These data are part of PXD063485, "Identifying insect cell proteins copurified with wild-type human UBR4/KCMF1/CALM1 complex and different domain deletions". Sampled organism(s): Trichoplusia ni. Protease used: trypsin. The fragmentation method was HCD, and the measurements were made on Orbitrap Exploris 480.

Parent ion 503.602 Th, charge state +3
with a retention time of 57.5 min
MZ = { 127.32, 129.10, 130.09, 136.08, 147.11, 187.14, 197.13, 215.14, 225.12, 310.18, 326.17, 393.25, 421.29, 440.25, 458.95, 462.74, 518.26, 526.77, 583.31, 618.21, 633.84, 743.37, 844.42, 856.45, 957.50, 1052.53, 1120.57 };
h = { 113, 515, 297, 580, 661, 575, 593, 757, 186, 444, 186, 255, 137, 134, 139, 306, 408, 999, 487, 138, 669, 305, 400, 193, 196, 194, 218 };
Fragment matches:
129.10  y1-H2O+
130.09  y1-NH3+
136.08  Imm-Y
147.11  y1+
215.14  a2+
225.12  b2-H2O+
310.18  y2+
326.17  b3-H2O+
462.74  y7++
518.26  y8-NH3++
526.77  y8++
583.31  y9++
633.84  y10++
856.45  b7+
957.50  b8+
1052.53  y8+
Interpretation: ELTLQDRTELYK
Probability correct: 99%
Molecular formula: C66H109N17O23; Calculated mass: 1507.7882 Da; Intensity explained: 70%; Cleavages seen: 8 of 11; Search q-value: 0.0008